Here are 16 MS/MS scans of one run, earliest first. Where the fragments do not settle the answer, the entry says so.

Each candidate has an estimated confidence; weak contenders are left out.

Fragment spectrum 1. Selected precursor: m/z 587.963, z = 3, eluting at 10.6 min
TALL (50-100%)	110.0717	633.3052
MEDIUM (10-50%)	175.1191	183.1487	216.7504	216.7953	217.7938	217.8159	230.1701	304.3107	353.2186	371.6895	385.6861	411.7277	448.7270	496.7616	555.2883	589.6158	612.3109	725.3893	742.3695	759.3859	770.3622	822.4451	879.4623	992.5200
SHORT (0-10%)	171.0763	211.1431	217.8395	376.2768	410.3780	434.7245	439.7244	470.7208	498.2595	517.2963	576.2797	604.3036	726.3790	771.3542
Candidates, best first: {"(tmt)-DGSSGHP(ox)GPIGP(ox)P(ox)GPR": "unlikely", "(tmt)-DGSSGHP(ox)GPIGPP(ox)GP(ox)R": "unlikely"}
The peaks do not settle the modification site.
Neutral mass: 1760.867 Da
Matched peaks for the first candidate:
mz,ion
175.1191,y1
555.2883,y5
612.3109,y6
725.3893,y7
822.4451,y8
411.7277,y8^2+
879.4623,y9
992.5200,y10
496.7616,y10^2+
576.2797,b4
633.3052,b5
770.3622,b6
385.6861,b6^2+
470.7208,b8^2+
604.3036,b11^2+
742.3695,a6
171.0763,internal-P(ox)G
183.1487,internal-PI-28
211.1431,internal-PI
110.0717,H immonium
230.1701,intact tag

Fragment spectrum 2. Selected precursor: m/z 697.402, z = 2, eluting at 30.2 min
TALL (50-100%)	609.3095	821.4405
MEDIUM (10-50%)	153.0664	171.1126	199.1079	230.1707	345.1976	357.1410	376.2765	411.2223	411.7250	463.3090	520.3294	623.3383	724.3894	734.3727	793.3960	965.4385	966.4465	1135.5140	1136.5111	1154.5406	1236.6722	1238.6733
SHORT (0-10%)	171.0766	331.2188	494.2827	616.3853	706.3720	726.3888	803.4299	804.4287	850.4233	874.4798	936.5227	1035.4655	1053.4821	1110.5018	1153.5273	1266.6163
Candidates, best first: {"(tmt)-DISTLN(deam)SGK(tmt)": "possible"}
Neutral mass: 1392.789 Da
Matched peaks:
mz,ion
376.2765,y1
520.3294,y3
936.5227,y7
345.1976,b1
874.4798,b6
230.1707,intact tag

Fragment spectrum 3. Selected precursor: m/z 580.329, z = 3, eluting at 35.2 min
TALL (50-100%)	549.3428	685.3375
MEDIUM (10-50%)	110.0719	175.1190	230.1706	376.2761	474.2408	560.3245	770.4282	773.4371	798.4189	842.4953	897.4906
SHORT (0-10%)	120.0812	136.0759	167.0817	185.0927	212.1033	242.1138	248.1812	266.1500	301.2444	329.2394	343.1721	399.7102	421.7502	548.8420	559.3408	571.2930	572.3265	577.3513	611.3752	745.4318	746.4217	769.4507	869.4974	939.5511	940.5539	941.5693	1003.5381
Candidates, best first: {"(tmt)-EDPNLVPS(-h2o)VSNK(tmt)": "probable"}
From protein: Cytochrome c oxidase subunit 5B, mitochondrial (Cox5b, P12075); Neutral mass: 1737.965 Da
Matched peaks:
mz,ion
376.2761,y1
577.3513,y3
842.4953,y6
421.7502,y6^2+
941.5693,y7
474.2408,b2
571.2930,b3
685.3375,b4
798.4189,b5
897.4906,b6
559.3408,y3-18
560.3245,y3-17
770.4282,a5
869.4974,a6
167.0817,internal-PS(-h2o)
212.1033,internal-PN
266.1500,internal-VPS(-h2o)
230.1706,intact tag

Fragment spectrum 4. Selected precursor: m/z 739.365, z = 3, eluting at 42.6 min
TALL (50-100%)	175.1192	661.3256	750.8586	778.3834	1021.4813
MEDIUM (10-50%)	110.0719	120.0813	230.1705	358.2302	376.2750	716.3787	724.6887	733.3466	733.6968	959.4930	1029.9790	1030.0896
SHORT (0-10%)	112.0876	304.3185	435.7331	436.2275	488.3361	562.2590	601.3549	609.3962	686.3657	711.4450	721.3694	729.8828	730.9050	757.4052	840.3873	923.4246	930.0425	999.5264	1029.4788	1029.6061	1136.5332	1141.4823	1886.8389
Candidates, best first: none found
Neutral mass: 2215.073 Da

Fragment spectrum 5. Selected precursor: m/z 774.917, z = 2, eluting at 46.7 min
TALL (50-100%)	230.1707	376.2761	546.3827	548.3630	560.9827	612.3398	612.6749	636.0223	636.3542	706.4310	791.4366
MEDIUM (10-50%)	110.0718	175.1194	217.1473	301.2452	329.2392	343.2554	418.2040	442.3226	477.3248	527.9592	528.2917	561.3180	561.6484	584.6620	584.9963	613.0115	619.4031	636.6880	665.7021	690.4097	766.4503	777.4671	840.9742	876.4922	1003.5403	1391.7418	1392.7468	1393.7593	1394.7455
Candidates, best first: {"(tmt)-LLGVFEQN(deam)QDR": "unlikely"}
Neutral mass: 1547.819 Da
Matched peaks:
mz,ion
175.1194,y1
418.2040,y3
343.2554,b1
230.1707,intact tag

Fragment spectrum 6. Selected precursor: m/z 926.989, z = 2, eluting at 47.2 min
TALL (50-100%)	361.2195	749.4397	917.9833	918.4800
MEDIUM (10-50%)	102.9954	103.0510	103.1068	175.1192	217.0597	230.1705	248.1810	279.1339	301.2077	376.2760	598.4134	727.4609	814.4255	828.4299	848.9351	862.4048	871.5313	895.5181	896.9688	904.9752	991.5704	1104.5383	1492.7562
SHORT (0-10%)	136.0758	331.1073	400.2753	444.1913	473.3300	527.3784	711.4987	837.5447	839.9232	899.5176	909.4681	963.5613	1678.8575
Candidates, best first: {"(tmt)-AVLVDLEPGTMDSVR and a sodium ion in place of a proton (+21.982 Da), position not fixed by the fragments": "possible"}
Neutral mass: 1851.963 Da
Matched peaks:
mz,ion
175.1192,y1
361.2195,y3
862.4048,y8
1104.5383,y10
301.2077,b1
400.2753,b2
749.4397,b5
991.5704,b7
1492.7562,b12
1678.8575,b14
917.9833,prec-18^2+
918.4800,prec-17^2+
230.1705,intact tag

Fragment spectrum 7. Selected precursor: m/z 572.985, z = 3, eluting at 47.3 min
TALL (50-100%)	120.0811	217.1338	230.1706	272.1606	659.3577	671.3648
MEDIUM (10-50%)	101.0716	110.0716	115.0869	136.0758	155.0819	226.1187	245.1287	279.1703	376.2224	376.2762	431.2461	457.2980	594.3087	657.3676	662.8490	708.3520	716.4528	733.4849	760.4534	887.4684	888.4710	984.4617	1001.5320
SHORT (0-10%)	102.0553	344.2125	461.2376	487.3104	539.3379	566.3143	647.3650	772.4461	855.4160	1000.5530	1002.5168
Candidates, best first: {"(tmt)-SNYNFEK(tmt)PFL": "confident"}
Neutral mass: 1715.933 Da
Matched peaks:
mz,ion
279.1703,y2
376.2224,y3
733.4849,y4
431.2461,b2
594.3087,b3
708.3520,b4
855.4160,b5
984.4617,b6
671.3648,b7^2+
716.4528,y4-17
662.8490,b7-17^2+
566.3143,a3
102.0553,E immonium
120.0811,F immonium
136.0758,Y immonium
230.1706,intact tag

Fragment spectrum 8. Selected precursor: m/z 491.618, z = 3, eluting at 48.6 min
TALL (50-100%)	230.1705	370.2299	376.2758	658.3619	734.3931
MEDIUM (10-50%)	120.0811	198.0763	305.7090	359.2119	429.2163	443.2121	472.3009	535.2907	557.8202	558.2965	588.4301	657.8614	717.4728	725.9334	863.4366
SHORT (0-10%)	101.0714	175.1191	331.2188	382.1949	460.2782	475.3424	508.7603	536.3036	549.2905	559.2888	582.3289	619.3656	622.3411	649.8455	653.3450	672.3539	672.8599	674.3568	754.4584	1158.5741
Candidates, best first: {"(tmt)-ELFDELVK(tmt) and a sodium ion in place of a proton (+21.982 Da), position not fixed by the fragments": "probable"}
From protein: Adenosine kinase (Adk, Q64640); Neutral mass: 1471.832 Da
Matched peaks:
mz,ion
376.2758,y1
475.3424,y2
588.4301,y3
370.2299,y4^2+
557.8202,y7^2+
359.2119,b1
472.3009,b2
619.3656,b3
734.3931,b4
331.2188,a1
120.0811,F immonium
230.1705,intact tag

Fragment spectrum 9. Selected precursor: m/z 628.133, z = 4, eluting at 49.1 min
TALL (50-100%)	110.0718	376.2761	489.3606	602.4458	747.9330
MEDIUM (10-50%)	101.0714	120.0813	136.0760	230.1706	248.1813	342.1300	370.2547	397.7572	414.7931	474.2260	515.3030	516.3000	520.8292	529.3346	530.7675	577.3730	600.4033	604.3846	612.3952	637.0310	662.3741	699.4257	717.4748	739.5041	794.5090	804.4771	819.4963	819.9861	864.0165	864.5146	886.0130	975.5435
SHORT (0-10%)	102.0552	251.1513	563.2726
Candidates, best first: {"(tmt)-K(tmt)GLAPDLPEDLYHLIK(tmt)": "confident"}
Neutral mass: 2508.503 Da
Matched peaks:
mz,ion
376.2761,y1
489.3606,y2
602.4458,y3
739.5041,y4
370.2547,y4^2+
414.7931,b4^2+
520.8292,b6^2+
577.3730,b7^2+
747.9330,b10^2+
804.4771,b11^2+
886.0130,b12^2+
251.1513,internal-HL
342.1300,internal-PED
102.0552,E immonium
110.0718,H immonium
136.0760,Y immonium
230.1706,intact tag

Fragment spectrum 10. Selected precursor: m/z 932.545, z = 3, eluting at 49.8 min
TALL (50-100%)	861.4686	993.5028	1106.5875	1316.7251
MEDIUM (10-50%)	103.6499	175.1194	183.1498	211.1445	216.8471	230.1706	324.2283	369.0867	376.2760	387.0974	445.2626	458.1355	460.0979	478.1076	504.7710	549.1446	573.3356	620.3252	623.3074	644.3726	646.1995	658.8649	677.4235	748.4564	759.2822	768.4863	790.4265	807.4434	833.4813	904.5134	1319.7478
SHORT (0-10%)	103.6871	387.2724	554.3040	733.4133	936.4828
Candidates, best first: {"(tmt)-K(tmt)LPSDVTEGEVISLGLPFGK(tmt) with a sodium ion in place of a proton (+21.982 Da); the site is not settled": "possible", "(tmt)-RLVSQEAWSK(tmt)LQQYFPK(tmt)": "unlikely"}
More than one peptide fits the precursor and some of the fragments.
Neutral mass: 2794.613 Da
Matched peaks for the first candidate:
mz,ion
376.2760,y1
677.4235,y4
790.4265,y13-17^2+
230.1706,intact tag

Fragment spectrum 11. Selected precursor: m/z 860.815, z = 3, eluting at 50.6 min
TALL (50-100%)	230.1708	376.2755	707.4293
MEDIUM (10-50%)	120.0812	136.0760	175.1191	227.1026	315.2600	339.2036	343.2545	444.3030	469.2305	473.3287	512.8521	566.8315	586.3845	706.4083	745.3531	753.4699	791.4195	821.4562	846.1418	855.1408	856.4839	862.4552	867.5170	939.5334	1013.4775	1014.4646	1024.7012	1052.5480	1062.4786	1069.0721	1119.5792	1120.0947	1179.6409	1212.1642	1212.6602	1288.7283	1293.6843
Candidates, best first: {"(tmt)-LTPSPVDFTITPETLQNVK(tmt) + a sodium ion in place of a proton (+21.982 Da) (site open)": "unlikely"}
Neutral mass: 2579.423 Da
Matched peaks:
mz,ion
376.2755,y1
821.4562,y12^2+
1069.0721,y17^2+
343.2545,b1
444.3030,b2
939.5334,b7
707.4293,b5-18
315.2600,a1
855.1408,prec-17^3+
120.0812,F immonium
230.1708,intact tag

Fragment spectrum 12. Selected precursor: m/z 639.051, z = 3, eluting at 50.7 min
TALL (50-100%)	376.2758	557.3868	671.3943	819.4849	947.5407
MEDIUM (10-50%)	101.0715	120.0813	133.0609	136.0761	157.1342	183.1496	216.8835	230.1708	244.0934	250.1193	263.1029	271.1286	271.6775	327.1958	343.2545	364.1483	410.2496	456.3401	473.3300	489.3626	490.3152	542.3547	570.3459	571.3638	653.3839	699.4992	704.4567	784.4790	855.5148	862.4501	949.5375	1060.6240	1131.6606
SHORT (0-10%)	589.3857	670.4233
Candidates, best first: {"(tmt)-ILTFDQLALES(-h2o)PK(tmt)": "probable"}
From protein: Large ribosomal subunit protein eL18 (Rpl18, P12001); Neutral mass: 1914.131 Da
Matched peaks:
mz,ion
376.2758,y1
473.3300,y2
542.3547,y3
271.6775,y3^2+
671.3943,y4
784.4790,y5
855.5148,y6
343.2545,b1
456.3401,b2
557.3868,b3
704.4567,b4
819.4849,b5
947.5407,b6
1060.6240,b7
1131.6606,b8
653.3839,y4-18
327.1958,y4-18^2+
244.0934,internal-DQ
263.1029,internal-FD
364.1483,internal-TFD
101.0715,Q immonium
120.0813,F immonium
230.1708,intact tag

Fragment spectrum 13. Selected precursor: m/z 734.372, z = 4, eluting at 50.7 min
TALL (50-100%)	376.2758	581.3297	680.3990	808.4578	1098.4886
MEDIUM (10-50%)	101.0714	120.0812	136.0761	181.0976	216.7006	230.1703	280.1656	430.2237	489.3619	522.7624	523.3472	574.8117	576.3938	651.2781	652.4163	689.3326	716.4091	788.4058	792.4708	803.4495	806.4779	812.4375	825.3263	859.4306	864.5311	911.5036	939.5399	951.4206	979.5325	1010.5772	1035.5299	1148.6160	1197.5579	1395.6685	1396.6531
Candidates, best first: {"(tmt)-AEGSDVANAVLDGADC(cam)IMLSGET(-h2o)AK(tmt)": "unlikely", "(tmt)-AEGSDVANAVLDGADC(cam)IMLSGE(-h2o)TAK(tmt)": "unlikely"}
The peaks do not settle the modification site.
Neutral mass: 2933.459 Da
Matched peaks for the first candidate:
mz,ion
376.2758,y1
716.4091,y5
803.4495,y6
689.3326,b5
788.4058,b6
859.4306,b7
230.1703,intact tag

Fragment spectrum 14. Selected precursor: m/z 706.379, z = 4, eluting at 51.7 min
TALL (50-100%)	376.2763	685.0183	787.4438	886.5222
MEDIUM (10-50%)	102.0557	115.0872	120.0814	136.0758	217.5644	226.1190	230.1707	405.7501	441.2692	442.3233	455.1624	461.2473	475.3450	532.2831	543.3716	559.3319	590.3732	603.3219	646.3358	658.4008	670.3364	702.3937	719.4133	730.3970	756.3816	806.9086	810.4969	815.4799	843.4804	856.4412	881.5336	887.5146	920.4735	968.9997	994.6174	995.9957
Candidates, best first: {"(tmt)-ETVVEVPQVTWEDIGGLEDVK(tmt), carrying a sodium ion in place of a proton (+21.982 Da) at an undetermined site": "probable"}
From protein: Transitional endoplasmic reticulum ATPase (Vcp, P46462); Neutral mass: 2821.487 Da
Matched peaks:
mz,ion
376.2763,y1
475.3450,y2
590.3732,y3
719.4133,y4
756.3816,y11^2+
806.9086,y12^2+
856.4412,y13^2+
920.4735,y14^2+
968.9997,y15^2+
559.3319,b3
658.4008,b4
787.4438,b5
702.3937,y4-17
815.4799,y5-17
226.1190,internal-PQ
102.0557,E immonium
230.1707,intact tag

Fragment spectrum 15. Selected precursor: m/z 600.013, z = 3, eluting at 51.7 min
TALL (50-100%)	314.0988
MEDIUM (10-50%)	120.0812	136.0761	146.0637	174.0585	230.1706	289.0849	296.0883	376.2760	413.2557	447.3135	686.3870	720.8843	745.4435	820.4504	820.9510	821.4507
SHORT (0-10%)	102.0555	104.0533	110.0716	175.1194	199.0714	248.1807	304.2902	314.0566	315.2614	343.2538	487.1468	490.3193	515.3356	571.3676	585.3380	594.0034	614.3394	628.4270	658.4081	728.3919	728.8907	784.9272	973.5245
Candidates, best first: unassigned
Neutral mass: 1797.017 Da

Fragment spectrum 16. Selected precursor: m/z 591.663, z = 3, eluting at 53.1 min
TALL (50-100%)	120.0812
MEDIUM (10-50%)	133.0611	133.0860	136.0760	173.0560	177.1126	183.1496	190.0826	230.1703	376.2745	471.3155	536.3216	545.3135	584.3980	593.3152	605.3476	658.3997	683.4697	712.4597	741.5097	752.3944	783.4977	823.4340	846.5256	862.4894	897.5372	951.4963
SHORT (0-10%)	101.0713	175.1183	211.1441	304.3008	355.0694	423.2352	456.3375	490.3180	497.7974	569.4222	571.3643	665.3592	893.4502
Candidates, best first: {"(tmt)-QLLQANPILESFGN": "confident"}
From protein: Myosin-10 (Myh10, Q9JLT0); Neutral mass: 1771.967 Da
Matched peaks:
mz,ion
133.0611,y1
190.0826,y2
471.3155,b2
584.3980,b3
712.4597,b4
783.4977,b5
897.5372,b6
173.0560,y2-17
101.0713,Q immonium
120.0812,F immonium
230.1703,intact tag

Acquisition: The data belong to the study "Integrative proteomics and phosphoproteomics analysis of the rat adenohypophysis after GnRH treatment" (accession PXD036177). Organism of origin: Rattus norvegicus. The sample: material: adenohypophysis; multiplexed conditions: negative control and GnRH (gonadorelin) treated. Proteolysis: trypsin. MS/MS on Q Exactive HF, fragmentation by HCD.